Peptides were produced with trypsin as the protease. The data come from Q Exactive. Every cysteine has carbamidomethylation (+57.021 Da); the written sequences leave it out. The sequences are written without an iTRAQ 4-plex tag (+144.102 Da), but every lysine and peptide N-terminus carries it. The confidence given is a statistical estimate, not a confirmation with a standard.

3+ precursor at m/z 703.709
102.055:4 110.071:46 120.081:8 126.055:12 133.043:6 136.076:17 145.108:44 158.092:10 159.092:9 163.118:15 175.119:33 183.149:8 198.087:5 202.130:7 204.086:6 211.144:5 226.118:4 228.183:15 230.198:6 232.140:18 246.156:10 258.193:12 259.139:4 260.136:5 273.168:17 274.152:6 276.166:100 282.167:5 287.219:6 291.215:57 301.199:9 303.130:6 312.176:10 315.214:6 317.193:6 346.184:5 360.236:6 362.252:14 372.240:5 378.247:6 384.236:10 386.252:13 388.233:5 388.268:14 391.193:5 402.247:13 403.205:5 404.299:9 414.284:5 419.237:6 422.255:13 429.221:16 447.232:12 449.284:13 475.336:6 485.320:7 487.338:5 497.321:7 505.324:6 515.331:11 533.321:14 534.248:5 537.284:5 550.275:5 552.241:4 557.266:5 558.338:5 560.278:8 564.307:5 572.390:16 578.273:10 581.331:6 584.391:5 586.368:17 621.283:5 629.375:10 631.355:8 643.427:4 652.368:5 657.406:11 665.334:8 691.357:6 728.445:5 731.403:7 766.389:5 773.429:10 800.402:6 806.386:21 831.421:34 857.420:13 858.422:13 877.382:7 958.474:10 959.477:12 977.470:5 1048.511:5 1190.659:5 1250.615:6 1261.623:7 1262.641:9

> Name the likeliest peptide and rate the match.
SNTMLDISKPITEDTR
Probability: 0.99
Also possible: none

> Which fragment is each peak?
mz,ion
175.119,y1
276.166,y2
391.193,y3
621.283,y5
831.421,y7
1190.659,y9
652.368,y10 2+
232.140,b1
346.184,b2
447.232,b3
578.273,b4
691.357,b5
806.386,b6
158.092,y1-NH3
259.139,y2-NH3
429.221,b3-H2O
419.237,a3
550.275,a4
584.391,int KPIT
102.055,imm(E)
145.108,whole tag

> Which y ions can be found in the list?
y1, y2, y3, y5, y7, y9 and y10.

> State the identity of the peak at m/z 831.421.
m/z 831.421 represents y7, namely the last 7 residues (PITEDTR), charge 1+.

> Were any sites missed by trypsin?
None were missed.